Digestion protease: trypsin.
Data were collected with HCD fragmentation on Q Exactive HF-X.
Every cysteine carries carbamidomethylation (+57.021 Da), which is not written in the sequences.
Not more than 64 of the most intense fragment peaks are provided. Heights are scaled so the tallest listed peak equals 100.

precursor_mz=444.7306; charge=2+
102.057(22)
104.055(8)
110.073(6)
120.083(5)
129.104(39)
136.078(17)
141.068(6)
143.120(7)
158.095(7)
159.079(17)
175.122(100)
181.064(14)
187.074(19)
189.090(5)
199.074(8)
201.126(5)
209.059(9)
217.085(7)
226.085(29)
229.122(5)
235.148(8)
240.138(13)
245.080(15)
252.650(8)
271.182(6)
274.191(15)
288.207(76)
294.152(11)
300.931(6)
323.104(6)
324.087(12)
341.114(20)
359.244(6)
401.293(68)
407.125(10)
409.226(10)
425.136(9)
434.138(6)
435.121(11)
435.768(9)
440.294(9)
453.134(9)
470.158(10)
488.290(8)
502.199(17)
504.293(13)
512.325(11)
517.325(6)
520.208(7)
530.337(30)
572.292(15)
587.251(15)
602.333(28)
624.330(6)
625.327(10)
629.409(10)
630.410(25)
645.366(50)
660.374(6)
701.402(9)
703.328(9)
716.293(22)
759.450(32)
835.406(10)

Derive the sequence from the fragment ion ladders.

Precursor m/z 444.7306 at 2+ works out to 887.447 Da neutral mass.

y ladder, read from the C-terminal end, beginning with water plus a proton (19.018):
y1 175.122: +156.104 = R
y2 288.207: +113.085 = L/I
y3 401.293: +113.086 = L/I
y4 530.337: +129.044 = E
y5 645.366: +115.029 = D
Mass difference, last y ion to MH+: 243.09 = a mass that would fit D + Q, or E + N, or G + W

These singly charged ions give only part of the sequence: [gap 243.09]DELLR. Leu and Ile weigh the same, so both are written L.

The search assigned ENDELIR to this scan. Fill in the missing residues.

243.09: EN, 243.086 by calculation
Peptide mass: 887.435 Da (calculated).

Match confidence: confident, 99%
Peaks accounted for: y1 at 175.122; y2 at 288.207; y3 at 401.293; y5 at 645.366; y4 at 530.337; b2-H2O at 226.085; a1 at 102.057; b3-H2O at 341.114; internal DE at 245.080; y4-H2O at 512.325; b4-H2O at 470.158; internal DE-CO at 217.085; y1-NH3 at 158.095; y2-NH3 at 271.182